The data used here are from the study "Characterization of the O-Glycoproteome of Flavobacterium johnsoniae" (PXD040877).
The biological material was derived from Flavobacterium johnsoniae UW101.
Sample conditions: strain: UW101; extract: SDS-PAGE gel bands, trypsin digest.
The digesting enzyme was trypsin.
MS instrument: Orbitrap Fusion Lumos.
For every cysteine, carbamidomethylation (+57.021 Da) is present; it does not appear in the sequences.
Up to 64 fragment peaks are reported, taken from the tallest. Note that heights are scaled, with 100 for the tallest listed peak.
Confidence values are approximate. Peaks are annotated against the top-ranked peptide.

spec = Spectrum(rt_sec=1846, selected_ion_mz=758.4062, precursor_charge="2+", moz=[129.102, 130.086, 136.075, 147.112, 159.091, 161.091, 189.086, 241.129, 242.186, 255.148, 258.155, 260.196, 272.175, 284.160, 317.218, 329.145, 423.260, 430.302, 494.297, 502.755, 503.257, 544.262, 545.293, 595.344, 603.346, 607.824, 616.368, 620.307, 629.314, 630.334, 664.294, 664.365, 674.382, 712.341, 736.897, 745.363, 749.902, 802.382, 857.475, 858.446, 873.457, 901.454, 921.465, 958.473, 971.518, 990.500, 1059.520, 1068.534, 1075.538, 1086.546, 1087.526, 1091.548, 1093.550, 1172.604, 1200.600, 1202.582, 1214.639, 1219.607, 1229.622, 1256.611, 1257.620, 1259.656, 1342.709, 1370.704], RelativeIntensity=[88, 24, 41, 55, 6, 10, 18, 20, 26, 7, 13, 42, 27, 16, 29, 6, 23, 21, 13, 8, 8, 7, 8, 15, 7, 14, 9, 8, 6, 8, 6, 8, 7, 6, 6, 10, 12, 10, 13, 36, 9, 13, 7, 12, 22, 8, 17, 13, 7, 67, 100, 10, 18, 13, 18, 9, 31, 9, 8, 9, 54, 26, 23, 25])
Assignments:
y1 +K 147.112
y2 +L 260.196
y3 +Y 423.260
y4 +A 494.297
y5 +T 595.344
y7 +VY 857.475
y8 +N 971.518
y9 +D 1086.546
y10 +K 1214.639
y10^2+ 607.824
y11^2+ +L 664.365
b2 +TS 189.086
b5 +LKD 545.293
b8 +NVY 921.465
b10 +TA 1093.550
b11 +Y 1256.611
y1-H2O 129.102
y1-NH3 130.086
y2-H2O 242.186
y9-H2O 1068.534
b3-H2O 284.160
b9-H2O^2+ 502.755
b10-H2O 1075.538
a2 161.091
int. DNV 329.145
imm Y 136.075
b9-H2O^2+ 13C 503.257
Interpretation: TSLKDNVYTAYLK
Conf.: 99%
PTMs: none | Elemental formula: C69H110N16O22 | Theoretical neutral mass: 1514.7981 Da | Error: -0.1 ppm | Bond coverage: 10 of 12 | Protein match: Pyrrolo-quinoline quinone (Fjoh_1817, A5FIX4) | Protein's organism: Flavobacterium johnsoniae | Residues whose order the peaks leave open: T1-S2, V7-Y8
Likely interfering peptide: TRPGGFEGVGEIGLK/2 at m/z 758.91, with b2 258.155, y3 317.218, y4 430.302, y6 616.368, b7 745.363, b8 802.382, b9 901.454, b10 958.473, b12 1200.600, b13 1257.620, y13 1259.656, b14 1370.704